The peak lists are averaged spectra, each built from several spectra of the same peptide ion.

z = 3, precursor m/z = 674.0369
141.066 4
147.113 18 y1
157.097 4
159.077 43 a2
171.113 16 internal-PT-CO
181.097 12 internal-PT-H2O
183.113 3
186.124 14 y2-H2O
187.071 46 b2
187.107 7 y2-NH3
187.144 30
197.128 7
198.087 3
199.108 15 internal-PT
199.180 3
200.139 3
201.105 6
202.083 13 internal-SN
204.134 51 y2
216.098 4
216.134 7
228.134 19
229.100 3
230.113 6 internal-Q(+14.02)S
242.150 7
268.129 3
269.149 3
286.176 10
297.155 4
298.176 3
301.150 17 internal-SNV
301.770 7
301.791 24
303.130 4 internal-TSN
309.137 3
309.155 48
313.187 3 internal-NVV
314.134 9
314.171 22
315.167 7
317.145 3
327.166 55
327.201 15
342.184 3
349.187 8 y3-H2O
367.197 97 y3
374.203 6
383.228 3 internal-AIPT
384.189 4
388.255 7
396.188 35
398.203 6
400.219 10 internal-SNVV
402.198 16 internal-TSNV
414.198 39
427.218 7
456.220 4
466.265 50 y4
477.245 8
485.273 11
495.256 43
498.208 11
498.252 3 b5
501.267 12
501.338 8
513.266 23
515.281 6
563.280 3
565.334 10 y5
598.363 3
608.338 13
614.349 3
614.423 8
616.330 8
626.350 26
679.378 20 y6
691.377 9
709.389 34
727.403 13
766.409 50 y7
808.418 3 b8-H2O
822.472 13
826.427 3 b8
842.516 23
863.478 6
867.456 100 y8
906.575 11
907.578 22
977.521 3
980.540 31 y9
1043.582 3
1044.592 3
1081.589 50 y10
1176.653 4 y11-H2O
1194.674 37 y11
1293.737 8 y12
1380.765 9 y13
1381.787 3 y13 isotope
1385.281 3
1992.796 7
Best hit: DAIPTQ(+14.02)SVLTITSNVVYGK (high, 99%)
Molecular formula: C90H150N22O30
Calculated monoisotopic mass: 2019.0888 Da
Matched intensity: 50%
Bond coverage: 15 of 18
Residues the ladder does not order: D1-A2, I3-T5

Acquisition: Derived from Escherichia coli. The peptide ions were fragmented by HCD.